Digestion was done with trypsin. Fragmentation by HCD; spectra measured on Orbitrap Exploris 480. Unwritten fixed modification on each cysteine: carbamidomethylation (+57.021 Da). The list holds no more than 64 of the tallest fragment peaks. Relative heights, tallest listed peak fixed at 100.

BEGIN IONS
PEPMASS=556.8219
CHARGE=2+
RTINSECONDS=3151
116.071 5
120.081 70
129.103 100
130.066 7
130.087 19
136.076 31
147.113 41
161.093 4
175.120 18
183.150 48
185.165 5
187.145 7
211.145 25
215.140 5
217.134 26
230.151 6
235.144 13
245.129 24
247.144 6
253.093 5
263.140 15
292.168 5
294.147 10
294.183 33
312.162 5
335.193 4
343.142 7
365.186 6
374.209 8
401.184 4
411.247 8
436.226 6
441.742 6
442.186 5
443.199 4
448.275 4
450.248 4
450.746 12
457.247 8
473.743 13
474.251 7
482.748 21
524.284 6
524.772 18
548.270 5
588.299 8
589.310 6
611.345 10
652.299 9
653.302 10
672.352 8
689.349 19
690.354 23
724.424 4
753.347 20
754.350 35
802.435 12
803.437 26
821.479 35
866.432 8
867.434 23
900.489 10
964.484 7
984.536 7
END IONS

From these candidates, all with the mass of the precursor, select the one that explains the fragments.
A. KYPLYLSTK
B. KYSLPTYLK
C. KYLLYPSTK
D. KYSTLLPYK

A: KYPLYLSTK.

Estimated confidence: 0.99
Identified fragments:
y1-H2O: 129.103
y1-NH3: 130.087
imm(Y): 136.076
y1: 147.113
y2-H2O: 230.151
b2: 292.168
y3: 335.193
y7^2+: 411.247
y4: 448.275
y5: 611.345
y6: 724.424
y7: 821.479
y8: 984.536
Apparently also in the isolation window: FPLTSEAAM[Oxidation]K [z=2] - b2 245.129, y2 294.147, y3 365.186, y4 436.226, y6 652.299, y7 753.347, y8 866.432